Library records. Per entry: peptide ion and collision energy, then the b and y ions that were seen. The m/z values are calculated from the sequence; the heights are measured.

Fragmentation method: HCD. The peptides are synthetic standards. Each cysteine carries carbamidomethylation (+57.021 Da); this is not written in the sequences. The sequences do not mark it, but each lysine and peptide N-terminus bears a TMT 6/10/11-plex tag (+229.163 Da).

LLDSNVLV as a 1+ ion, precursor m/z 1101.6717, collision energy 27
343.254 : 2000 (b1)
456.338 : 1801 (b2)
571.365 : 6099 (b3)
658.397 : 1600 (b4)
772.440 : 4500 (b5)
871.509 : 10000 (b6)
984.593 : 8301 (b7)

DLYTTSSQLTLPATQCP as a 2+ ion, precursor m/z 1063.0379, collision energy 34
116.071 : 2500 (y1)
276.101 : 10000 (y2)
345.197 : 8101 (b1)
458.281 : 3101 (b2)
621.345 : 6201 (b3)
673.297 : 9502 (y6)
722.392 : 4700 (b4)
823.440 : 4700 (b5)
910.472 : 4700 (b6)
997.504 : 4700 (b7)
1125.562 : 7500 (b8)
1238.647 : 8198 (b9)
1339.694 : 6602 (b10)

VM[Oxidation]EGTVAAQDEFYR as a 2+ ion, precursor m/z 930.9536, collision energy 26
175.119 : 2600 (y1)
329.239 : 5098 (b1)
338.182 : 500 (y2)
476.274 : 800 (b2)
485.251 : 2400 (y3)
605.317 : 2000 (b3)
614.293 : 10000 (y4)
662.338 : 400 (b4)
729.320 : 800 (y5)
763.386 : 1100 (b5)
857.379 : 700 (y6)
862.454 : 2400 (b6)
928.416 : 1899 (y7)
933.491 : 2200 (b7)
999.453 : 2500 (y8)
1004.528 : 1500 (b8)
1098.521 : 1600 (y9)
1132.587 : 900 (b9)
1199.569 : 700 (y10)
1247.614 : 4099 (b10)
1256.591 : 3601 (y11)
1376.656 : 1700 (b11)
1385.633 : 1400 (y12)
1523.725 : 900 (b12)
1532.669 : 2200 (y13)
1686.788 : 800 (b13)

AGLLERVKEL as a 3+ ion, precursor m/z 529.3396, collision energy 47
132.102 : 500 (y1)
301.207 : 2000 (b1)
358.229 : 5498 (b2)
435.274 : 1200 (b6(2+))
437.290 : 800 (y5(2+))
471.313 : 10000 (b3)
501.811 : 200 (y6(2+))
584.397 : 3999 (b4)
614.895 : 200 (y8(2+))
618.402 : 2500 (y3)
643.406 : 500 (y9(2+))
713.440 : 1700 (b5)
717.471 : 1700 (y4)
968.609 : 400 (b7)
1002.615 : 200 (y6)
1115.699 : 200 (y7)
1285.804 : 200 (y9)

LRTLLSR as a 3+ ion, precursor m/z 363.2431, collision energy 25
175.119 : 3101 (y1)
188.121 : 600 (y3(2+))
244.663 : 400 (y4(2+))
250.181 : 4500 (b2(2+))
262.151 : 4199 (y2)
295.187 : 100 (y5(2+))
300.705 : 1300 (b3(2+))
343.254 : 1801 (b1)
373.238 : 400 (y6(2+))
375.235 : 10000 (y3)
413.789 : 2500 (b5(2+))
457.305 : 4099 (b6(2+))
488.319 : 4199 (y4)
589.367 : 3301 (y5)

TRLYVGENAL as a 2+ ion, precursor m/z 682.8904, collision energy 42
132.102 : 2800 (y1)
203.139 : 1899 (y2)
317.182 : 200 (y3)
331.218 : 600 (b1)
431.771 : 900 (b5(2+))
460.282 : 2300 (b6(2+))
487.319 : 1400 (b2)
524.803 : 10000 (b7(2+))
581.825 : 8901 (b8(2+))
600.403 : 500 (b3)
617.343 : 900 (b9(2+))
763.466 : 1200 (b4)
862.535 : 600 (b5)
919.556 : 1300 (b6)
1034.563 : 300 (y9)
1048.599 : 2800 (b7)
1162.642 : 1400 (b8)

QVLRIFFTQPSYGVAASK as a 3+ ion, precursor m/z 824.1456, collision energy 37
120.081 : 2142 (Imm-F)
358.229 : 1786 (b1)
363.745 : 714 (b4(2+))
376.276 : 9644 (y1)
457.297 : 1428 (b2)
463.308 : 6787 (y2)
493.821 : 714 (b6(2+))
534.345 : 6787 (y3)
554.814 : 1071 (y9(2+))
567.355 : 1071 (b7(2+))
570.381 : 714 (b3)
605.382 : 10000 (y4)
617.879 : 1786 (b8(2+))
681.908 : 6787 (b9(2+))
704.450 : 1786 (y5)
730.435 : 1786 (b10(2+))
761.472 : 5713 (y6)
773.951 : 4285 (b11(2+))
855.482 : 1071 (b12(2+))
883.993 : 5000 (b13(2+))
924.535 : 1786 (y7)
933.527 : 1786 (b14(2+))
969.046 : 1428 (b15(2+))
1004.565 : 1071 (b16(2+))
1011.567 : 1786 (y8)
1057.104 : 714 (y17(2+))
1108.620 : 3928 (y9)
1234.751 : 714 (b8)
1362.810 : 1428 (b9)

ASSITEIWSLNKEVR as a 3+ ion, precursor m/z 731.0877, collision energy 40
175.119 : 5400 (y1)
274.187 : 6099 (y2)
301.207 : 3101 (b1)
380.748 : 200 (y4(2+))
388.239 : 2300 (b2)
403.230 : 900 (y3)
437.769 : 200 (y5(2+))
475.271 : 5498 (b3)
494.311 : 500 (y6(2+))
537.827 : 700 (y7(2+))
588.355 : 4800 (b4)
630.867 : 1100 (y8(2+))
687.409 : 1400 (y9(2+))
689.403 : 3999 (b5)
751.930 : 300 (y10(2+))
760.488 : 500 (y4)
802.454 : 1200 (y11(2+))
818.446 : 10000 (b6)
858.996 : 300 (y12(2+))
874.531 : 1300 (y5)
895.017 : 300 (b12(2+))
902.512 : 500 (y13(2+))
931.530 : 4099 (b7)
946.028 : 1000 (y14(2+))
959.538 : 1100 (b13(2+))
987.615 : 1600 (y6)
1009.072 : 1100 (b14(2+))
1074.647 : 3899 (y7)
1117.609 : 600 (b8)
1204.641 : 500 (b9)
1260.726 : 3701 (y8)
1317.725 : 100 (b10)
1373.810 : 1100 (y9)
1431.768 : 300 (b11)
1502.853 : 700 (y10)
1603.901 : 900 (y11)
1716.985 : 200 (y12)

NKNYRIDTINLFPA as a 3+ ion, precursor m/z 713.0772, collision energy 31
187.108 : 10000 (y2)
334.176 : 700 (y3)
681.898 : 900 (b7(2+))
732.422 : 200 (b8(2+))
788.964 : 400 (b9(2+))
845.986 : 6001 (b10(2+))
902.528 : 6299 (b11(2+))
976.062 : 5400 (b12(2+))

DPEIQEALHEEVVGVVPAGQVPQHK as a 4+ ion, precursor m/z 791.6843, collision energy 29
257.171 : 724 (y2(2+))
321.200 : 290 (y3(2+))
345.197 : 1305 (b1)
369.727 : 4348 (y4(2+))
376.276 : 2610 (y1)
419.261 : 435 (y5(2+))
483.290 : 290 (y6(2+))
511.801 : 290 (y7(2+))
513.335 : 2754 (y2)
571.292 : 580 (b3)
595.846 : 3188 (y9(2+))
631.833 : 1160 (b9(2+))
641.393 : 435 (y3)
645.380 : 870 (y10(2+))
680.379 : 290 (y17(3+))
684.377 : 870 (b4)
696.354 : 2029 (b10(2+))
723.425 : 870 (y12(2+))
738.446 : 10000 (y4)
760.875 : 4927 (b11(2+))
772.959 : 580 (y13(2+))
810.409 : 4348 (b12(2+))
812.435 : 724 (b5)
859.944 : 2463 (b13(2+))
888.454 : 4927 (b14(2+))
937.989 : 3767 (b15(2+))
941.478 : 724 (b6)
951.536 : 435 (y16(2+))
987.523 : 3333 (b16(2+))
1012.515 : 1594 (b7)
1022.594 : 435 (y7)
1071.568 : 290 (b18(2+))
1093.632 : 435 (y8)
1125.599 : 1884 (b8)
1164.108 : 290 (b20(2+))
1190.684 : 2319 (y9)
1289.753 : 290 (y10)